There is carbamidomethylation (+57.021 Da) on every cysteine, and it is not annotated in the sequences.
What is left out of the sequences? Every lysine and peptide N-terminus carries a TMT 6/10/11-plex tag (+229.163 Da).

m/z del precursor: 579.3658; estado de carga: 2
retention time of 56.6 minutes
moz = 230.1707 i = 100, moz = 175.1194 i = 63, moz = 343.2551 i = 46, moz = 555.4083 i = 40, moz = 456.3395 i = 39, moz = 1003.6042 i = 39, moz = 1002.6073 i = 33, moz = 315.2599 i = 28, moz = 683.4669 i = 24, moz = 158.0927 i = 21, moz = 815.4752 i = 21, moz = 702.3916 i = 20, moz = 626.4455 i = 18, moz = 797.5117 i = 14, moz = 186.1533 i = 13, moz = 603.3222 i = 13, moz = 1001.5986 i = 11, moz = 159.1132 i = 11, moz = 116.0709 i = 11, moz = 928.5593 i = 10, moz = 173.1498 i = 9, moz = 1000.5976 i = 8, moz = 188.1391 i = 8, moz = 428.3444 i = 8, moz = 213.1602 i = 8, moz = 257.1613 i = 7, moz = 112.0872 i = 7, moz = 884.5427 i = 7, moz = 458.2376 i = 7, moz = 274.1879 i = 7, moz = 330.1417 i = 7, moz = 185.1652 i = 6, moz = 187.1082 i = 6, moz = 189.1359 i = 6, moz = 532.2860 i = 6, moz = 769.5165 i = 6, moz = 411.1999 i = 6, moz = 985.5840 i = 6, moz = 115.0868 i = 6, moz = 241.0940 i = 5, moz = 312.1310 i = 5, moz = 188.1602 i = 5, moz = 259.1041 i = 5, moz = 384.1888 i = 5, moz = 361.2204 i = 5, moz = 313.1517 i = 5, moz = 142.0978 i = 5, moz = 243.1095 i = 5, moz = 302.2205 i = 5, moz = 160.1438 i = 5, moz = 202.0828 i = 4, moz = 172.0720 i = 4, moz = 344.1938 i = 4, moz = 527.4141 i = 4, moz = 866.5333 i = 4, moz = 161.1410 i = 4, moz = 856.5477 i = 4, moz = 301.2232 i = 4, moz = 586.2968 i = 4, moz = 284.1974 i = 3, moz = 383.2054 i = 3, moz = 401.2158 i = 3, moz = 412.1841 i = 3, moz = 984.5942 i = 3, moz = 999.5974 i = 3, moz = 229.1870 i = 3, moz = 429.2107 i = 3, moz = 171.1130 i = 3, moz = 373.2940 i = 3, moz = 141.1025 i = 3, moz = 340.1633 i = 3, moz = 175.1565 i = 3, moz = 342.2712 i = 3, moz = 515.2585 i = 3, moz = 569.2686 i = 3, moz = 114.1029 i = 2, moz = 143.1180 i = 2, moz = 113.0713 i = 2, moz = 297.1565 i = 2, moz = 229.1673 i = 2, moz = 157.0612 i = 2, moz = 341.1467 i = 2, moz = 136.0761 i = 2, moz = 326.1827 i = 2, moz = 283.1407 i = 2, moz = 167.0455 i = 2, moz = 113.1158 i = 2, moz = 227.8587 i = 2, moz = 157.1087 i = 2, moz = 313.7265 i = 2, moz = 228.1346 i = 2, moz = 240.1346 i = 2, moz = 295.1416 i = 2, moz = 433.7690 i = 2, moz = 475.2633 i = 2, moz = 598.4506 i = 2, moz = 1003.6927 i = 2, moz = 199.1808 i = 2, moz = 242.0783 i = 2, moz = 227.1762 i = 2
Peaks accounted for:
112.09	immonium R-NH3
143.12	internal-VA-CO
157.11	y1-H2O
158.09	y1-NH3
159.11	internal-SV-CO
171.11	internal-VA
172.07	internal-GN
175.12	y1
185.17	internal-IV-CO
187.11	internal-SV
202.08	internal-NS
213.16	internal-IV
228.13	internal-VAG
230.17	tag ion
241.09	internal-GNS-H2O
243.11	internal-AGN
257.16	y2-NH3
259.10	internal-GNS
274.19	y2
284.20	internal-IVA
315.26	a1
330.14	internal-AGNS
343.26	b1
344.19	y3-NH3
361.22	y3
428.34	a2
456.34	b2
458.24	y4-NH3
475.26	y4
515.26	y5-NH3
527.41	a3
532.29	y5
555.41	b3
586.30	y6-NH3
598.45	a4
603.32	y6
626.45	b4
683.47	b5
702.39	y7
769.52	a6
797.51	b6
815.48	y8
856.55	a7
866.53	b7-H2O
884.54	b7
Call: LIVAGNSVR (99%)
Mods: only the fixed ones
Elemental formula: C48[13C]4H93N14[15N]O14
Explained intensity: 68%
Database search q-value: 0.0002
Protein's organism: Drosophila melanogaster
Measured neutral mass: 1156.717 Da

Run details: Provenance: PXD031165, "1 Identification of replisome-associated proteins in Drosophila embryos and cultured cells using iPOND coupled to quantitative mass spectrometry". The analysed material came from Drosophila melanogaster. The sample: extract: iPOND streptavidin pull-down of EdU-labelled nascent chromatin; multiplexed conditions: EdU pulse and thymidine chase replicates. Digestion of the proteins employed trypsin. Fragment ions were generated by HCD.